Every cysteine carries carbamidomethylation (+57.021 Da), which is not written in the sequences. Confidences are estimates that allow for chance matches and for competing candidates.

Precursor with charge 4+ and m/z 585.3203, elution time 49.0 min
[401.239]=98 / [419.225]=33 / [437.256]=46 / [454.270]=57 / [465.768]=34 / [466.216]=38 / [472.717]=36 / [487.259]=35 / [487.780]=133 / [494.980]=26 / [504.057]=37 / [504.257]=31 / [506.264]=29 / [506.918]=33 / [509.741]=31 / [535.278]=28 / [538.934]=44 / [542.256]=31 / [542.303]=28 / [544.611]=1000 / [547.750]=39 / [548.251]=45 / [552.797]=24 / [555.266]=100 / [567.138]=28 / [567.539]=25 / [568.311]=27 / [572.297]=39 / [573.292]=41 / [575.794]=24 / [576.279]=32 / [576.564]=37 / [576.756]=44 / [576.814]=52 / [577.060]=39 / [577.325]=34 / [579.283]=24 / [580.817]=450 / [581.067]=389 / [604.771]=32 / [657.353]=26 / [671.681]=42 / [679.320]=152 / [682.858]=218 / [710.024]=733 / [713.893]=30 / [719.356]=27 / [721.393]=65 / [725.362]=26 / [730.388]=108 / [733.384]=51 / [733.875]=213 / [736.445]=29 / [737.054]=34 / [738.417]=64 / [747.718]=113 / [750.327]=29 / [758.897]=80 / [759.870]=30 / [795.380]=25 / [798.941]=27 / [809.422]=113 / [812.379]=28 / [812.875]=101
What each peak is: 437.256 -> b8++ | 487.780 -> b9++ | 580.817 -> parent-H2O++++ | 581.067 -> parent-NH3++++ | 682.858 -> y12++ | 733.384 -> y13++ | 736.445 -> b7
Best candidate: NVRVLPGHTPGQVVEHMQRAL [toss-up, 60%]
Measured neutral mass: 2337.252 Da

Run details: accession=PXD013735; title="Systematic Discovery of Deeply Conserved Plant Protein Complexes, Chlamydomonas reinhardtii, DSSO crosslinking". Sample source (organism): Chlamydomonas reinhardtii. Recorded for this sample: run type: fraction series; strain: UTEX 90; material: whole-cell native extract; treatment: DSSO crosslinking (0.5 mM, 1 hour); extract: size exclusion chromatography fraction of native extract; fraction: SEC fraction 15. Protein cleavage by chymotrypsin. Mass spectrometer Orbitrap Fusion Lumos, fragmentation CID.